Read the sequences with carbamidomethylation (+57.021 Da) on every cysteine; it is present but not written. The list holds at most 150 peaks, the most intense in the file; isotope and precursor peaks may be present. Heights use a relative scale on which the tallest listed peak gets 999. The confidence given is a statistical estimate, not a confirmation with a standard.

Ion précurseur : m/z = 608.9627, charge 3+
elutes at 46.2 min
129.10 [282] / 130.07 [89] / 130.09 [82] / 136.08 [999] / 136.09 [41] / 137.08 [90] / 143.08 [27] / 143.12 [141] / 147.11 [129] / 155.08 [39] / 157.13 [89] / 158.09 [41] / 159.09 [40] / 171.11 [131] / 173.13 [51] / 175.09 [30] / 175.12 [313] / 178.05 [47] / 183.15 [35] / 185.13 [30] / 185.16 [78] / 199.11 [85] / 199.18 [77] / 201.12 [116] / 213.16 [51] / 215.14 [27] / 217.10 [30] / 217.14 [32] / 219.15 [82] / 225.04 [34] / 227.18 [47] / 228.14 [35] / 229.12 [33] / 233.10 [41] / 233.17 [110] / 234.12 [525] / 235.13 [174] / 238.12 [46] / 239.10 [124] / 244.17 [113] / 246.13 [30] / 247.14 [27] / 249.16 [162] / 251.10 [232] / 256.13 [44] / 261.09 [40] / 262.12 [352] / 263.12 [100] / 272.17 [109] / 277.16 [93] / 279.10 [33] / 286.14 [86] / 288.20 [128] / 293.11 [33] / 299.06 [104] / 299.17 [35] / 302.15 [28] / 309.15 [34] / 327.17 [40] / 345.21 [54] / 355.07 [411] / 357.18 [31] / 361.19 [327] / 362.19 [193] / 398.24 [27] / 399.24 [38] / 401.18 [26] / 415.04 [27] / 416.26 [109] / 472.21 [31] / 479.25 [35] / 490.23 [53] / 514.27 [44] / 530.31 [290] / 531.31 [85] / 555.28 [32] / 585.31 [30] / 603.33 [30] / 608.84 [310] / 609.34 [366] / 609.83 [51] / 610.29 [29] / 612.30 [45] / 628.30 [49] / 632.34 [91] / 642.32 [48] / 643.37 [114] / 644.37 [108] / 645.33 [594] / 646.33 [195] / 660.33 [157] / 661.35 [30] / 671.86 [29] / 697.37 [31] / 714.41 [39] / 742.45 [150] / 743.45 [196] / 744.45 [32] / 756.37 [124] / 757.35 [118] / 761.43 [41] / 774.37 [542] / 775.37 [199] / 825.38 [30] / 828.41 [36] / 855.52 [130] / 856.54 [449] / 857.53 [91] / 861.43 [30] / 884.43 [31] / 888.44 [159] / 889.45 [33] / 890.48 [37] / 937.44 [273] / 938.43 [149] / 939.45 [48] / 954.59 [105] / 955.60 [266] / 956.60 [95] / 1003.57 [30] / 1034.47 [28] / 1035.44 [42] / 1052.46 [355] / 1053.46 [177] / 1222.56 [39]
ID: IYGPTAGIDYEDNQLR
Confidence in the match: very strong
Calculated mass: 1823.8690 Da | Bonds covered: 11 of 15 | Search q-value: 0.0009 | Residues the ladder does not order: I1-Y2, G3-A6
Peak annotations: [(136.08, "imm(Y)"), (137.08, "imm(Y) isotope"), (143.12, "int. GI-28"), (155.08, "int. GP"), (158.09, "y1-17"), (171.11, "int. GI"), (175.12, "y1"), (199.11, "int. PT"), (201.12, "int. ID-28"), (229.12, "int. ID"), (238.12, "int. GPT-18"), (249.16, "a2"), (251.10, "int. DY-28"), (256.13, "int. GPT"), (277.16, "b2"), (279.10, "int. DY"), (286.14, "int. GID"), (288.20, "y2"), (293.11, "int. YE"), (327.17, "int. GPTA"), (399.24, "y3-17"), (416.26, "y3"), (514.27, "b5-18"), (530.31, "y4"), (531.31, "y4 isotope"), (555.28, "int. PTAGID"), (585.31, "b6-18"), (628.30, "y5-17"), (632.34, "a7"), (642.32, "b7-18"), (645.33, "y5"), (646.33, "y5 isotope"), (660.33, "b7"), (756.37, "y6-18"), (757.35, "y6-17"), (774.37, "y6"), (775.37, "y6 isotope"), (888.44, "b9"), (889.45, "b9 isotope"), (937.44, "y7"), (938.43, "y7 isotope"), (1034.47, "y8-18"), (1035.44, "y8-17"), (1052.46, "y8"), (1053.46, "y8 isotope"), (1222.56, "y10")]

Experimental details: enzyme=trypsin. The instrument used was Q Exactive HF.